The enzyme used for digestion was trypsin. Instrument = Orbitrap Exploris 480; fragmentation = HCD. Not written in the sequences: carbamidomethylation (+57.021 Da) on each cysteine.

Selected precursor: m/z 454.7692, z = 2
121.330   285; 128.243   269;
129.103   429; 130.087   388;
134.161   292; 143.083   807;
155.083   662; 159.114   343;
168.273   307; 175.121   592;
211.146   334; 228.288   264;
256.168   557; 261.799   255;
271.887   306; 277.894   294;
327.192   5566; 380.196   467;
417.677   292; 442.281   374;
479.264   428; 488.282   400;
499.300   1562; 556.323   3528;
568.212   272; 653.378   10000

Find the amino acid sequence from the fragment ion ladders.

Precursor m/z 454.7692, charge 2+, neutral mass 907.524 Da.

We read the y series from the C-terminus, starting from water plus a proton (19.018):
y1 175.121: +156.103 = R
y 442.281: +267.160 = an unresolved gap
y 499.300: +57.019 = G
y 556.323: +57.023 = G
y 653.378: +97.055 = P
The gap from the last y ion to the whole peptide (MH+) is 255.15, which corresponds to a gap that fits R + V (order open)

In the b series, reading runs from the N-terminus and begins at a proton (1.007):
b2 143.083: +142.076 = perhaps A + A
b3 256.168: +113.085 = L/I

Together the steps give [142.076]LPGG[267.160]R, with each open stretch written as its mass. Any L could be I.

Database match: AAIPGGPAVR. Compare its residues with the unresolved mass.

AA weighs 142.074, for the gap of 142.076.
PAV weighs 267.158, for the gap of 267.160.
Calculated mass 907.524 Da; observed 907.524 Da.

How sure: 99%
Identified fragments:
143.083: b2
155.083: internal PG
175.121: y1
211.146: internal IP
256.168: b3
327.192: y7 2+
380.196: internal PGGPA
442.281: y4
479.264: internal PGGPAV
499.300: y5
556.323: y6
653.378: y7